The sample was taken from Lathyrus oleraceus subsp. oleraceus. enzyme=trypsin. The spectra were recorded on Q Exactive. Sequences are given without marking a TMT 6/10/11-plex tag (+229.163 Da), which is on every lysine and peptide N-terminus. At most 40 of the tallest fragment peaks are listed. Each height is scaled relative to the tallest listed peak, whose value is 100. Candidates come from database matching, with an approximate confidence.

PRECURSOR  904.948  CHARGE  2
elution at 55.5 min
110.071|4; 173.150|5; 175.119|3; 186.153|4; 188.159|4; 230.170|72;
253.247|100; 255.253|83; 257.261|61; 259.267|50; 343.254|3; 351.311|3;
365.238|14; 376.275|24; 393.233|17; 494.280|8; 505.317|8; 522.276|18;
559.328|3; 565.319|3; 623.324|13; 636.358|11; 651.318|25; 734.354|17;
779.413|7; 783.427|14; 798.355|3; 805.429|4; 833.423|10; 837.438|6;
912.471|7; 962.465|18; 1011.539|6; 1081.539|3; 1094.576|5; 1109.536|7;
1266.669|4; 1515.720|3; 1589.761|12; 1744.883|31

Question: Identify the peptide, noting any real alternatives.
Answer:
1) YEEM[Oxidation]VEFMEK [very high, 99%]

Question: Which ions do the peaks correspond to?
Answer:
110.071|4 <unknown>; 173.150|5 <unknown>; 175.119|3 <unknown>; 186.153|4 <unknown>; 188.159|4 <unknown>; 230.170|72 <intact tag>;
253.247|100 <unknown>; 255.253|83 <unknown>; 257.261|61 <unknown>; 259.267|50 <unknown>; 343.254|3 <unknown>; 351.311|3 <unknown>;
365.238|14 <a1>; 376.275|24 <y1>; 393.233|17 <b1>; 494.280|8 <a2>; 505.317|8 <y2>; 522.276|18 <b2>;
559.328|3 <unknown>; 565.319|3 <unknown>; 623.324|13 <a3>; 636.358|11 <y3>; 651.318|25 <b3>; 734.354|17 <b4-CH4SO>;
779.413|7 <unknown>; 783.427|14 <y4>; 798.355|3 <b4>; 805.429|4 <unknown>; 833.423|10 <b5-CH4SO>; 837.438|6 <unknown>;
912.471|7 <y5>; 962.465|18 <b6-CH4SO>; 1011.539|6 <y6>; 1081.539|3 <unknown>; 1094.576|5 <y7-CH4SO>; 1109.536|7 <b7-CH4SO>;
1266.669|4 <unknown>; 1515.720|3 <unknown>; 1589.761|12 <unknown>; 1744.883|31 <unknown>

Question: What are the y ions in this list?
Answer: y1, y2, y3, y4, y5 and y6.

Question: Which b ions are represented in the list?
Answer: b1, b2, b3 and b4.

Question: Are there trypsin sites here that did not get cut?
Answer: None present.

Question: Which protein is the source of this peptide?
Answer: 14-3-3-like protein (P46266, Pisum sativum), residues 24 to 33 (other genes whose proteins hold it: 4).